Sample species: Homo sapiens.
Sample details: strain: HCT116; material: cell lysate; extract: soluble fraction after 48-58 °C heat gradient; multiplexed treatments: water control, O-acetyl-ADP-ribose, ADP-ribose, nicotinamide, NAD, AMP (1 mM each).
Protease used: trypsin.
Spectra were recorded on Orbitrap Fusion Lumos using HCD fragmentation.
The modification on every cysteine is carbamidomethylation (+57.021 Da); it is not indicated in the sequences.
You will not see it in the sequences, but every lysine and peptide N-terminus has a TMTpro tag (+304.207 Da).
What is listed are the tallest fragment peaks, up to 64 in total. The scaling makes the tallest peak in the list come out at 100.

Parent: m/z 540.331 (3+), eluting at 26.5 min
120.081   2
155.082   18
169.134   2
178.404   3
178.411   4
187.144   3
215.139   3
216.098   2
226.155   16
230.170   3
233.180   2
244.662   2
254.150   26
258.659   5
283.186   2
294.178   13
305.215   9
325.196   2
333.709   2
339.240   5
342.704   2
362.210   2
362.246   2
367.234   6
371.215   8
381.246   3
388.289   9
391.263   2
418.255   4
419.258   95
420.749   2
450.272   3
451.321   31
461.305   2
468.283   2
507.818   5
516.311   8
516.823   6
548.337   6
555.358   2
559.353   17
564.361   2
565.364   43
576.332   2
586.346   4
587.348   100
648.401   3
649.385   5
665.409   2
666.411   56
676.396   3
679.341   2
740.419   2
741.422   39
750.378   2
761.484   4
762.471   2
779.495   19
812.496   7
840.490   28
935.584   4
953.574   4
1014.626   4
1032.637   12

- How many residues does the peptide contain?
  Residue count: 10.

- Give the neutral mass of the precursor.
  Taking the proton mass 1.00728 off the m/z and then multiplying by 3 gives 1617.971 Da.

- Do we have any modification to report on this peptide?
  None.

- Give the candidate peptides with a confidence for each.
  {"NPAPGVLTNK": "99%"}

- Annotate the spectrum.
  451.321 → y1 +K
565.364 → y2 +N
283.186 → y2²⁺
666.411 → y3 +T
333.709 → y3²⁺
779.495 → y4 +L
935.584 → y6 +GV
1032.637 → y7 +P
516.823 → y7²⁺
419.258 → b1 +N
516.311 → b2 +P
587.348 → b3 +A
741.422 → b5 +PG
840.490 → b6 +V
953.574 → b7 +L
548.337 → y2-NH3
648.401 → y3-H2O
649.385 → y3-NH3
325.196 → y3-NH3²⁺
761.484 → y4-H2O
762.471 → y4-NH3
381.246 → y4-H2O²⁺
1014.626 → y7-H2O
507.818 → y7-H2O²⁺
391.263 → a1
559.353 → a3
812.496 → a6
155.082 → int PG
187.144 → int LT-CO
215.139 → int LT
216.098 → int TN
254.150 → int PGV
367.234 → int PGVL
468.283 → int PGVLT
305.215 → intact tag

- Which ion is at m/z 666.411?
  The signal at m/z 666.411 is annotated y3: the last 3 residues (TNK), charge 1+.